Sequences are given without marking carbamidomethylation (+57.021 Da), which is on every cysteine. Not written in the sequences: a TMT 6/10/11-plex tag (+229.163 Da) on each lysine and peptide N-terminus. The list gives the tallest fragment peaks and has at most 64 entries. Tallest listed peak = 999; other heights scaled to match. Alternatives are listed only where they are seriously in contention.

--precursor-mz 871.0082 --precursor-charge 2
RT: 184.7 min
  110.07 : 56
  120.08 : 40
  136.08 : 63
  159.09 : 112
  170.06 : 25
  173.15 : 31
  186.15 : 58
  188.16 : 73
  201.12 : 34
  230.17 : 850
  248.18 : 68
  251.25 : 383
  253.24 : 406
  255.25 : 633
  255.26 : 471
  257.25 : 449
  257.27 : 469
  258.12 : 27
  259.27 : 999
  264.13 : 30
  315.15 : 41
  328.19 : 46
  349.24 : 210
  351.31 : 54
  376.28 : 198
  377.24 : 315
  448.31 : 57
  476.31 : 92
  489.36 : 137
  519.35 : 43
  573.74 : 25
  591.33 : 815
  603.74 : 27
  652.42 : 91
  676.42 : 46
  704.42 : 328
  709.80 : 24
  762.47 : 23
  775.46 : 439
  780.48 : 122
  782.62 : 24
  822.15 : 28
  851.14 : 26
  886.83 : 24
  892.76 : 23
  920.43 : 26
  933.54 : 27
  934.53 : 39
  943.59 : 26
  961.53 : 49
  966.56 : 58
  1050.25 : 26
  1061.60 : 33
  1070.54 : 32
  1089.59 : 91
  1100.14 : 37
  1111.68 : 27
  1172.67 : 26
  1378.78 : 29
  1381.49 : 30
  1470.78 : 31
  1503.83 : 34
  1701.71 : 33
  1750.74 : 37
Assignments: 376.28 (y1 +K), 489.36 (y2 +L), 652.42 (y3 +Y), 780.48 (y4 +Q), 966.56 (y5 +W), 377.24 (b1 +F), 476.31 (b2 +V), 591.33 (b3 +D), 704.42 (b4 +L), 775.46 (b5 +A), 961.53 (b6 +W), 1089.59 (b7 +Q), 762.47 (y4-H2O), 349.24 (a1), 448.31 (a2), 676.42 (a4), 933.54 (a6), 1061.60 (a7), 328.19 (int(VDL)), 120.08 (immonium F), 136.08 (immonium Y), 159.09 (immonium W), 230.17 (whole tag)
Peptide call: FVDLAWQYLK
Confidence: high
Calculated mass: 1740.0016 Da
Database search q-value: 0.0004
Organism: Mytilus galloprovincialis
Neutral mass: 1740.002 Da
Residues whose order the peaks leave open: none

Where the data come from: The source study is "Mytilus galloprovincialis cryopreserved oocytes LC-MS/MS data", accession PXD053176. This sample is of Mytilus galloprovincialis origin. Sample details: material: oocytes; multiplexed conditions: seawater control, DMSO 1.5 M, ethylene glycol 1.5 M, each cryoprotectant with flash freezing or monitored slow freezing; fraction: 8. Digestion protease: trypsin. Run on LTQ Orbitrap Elite.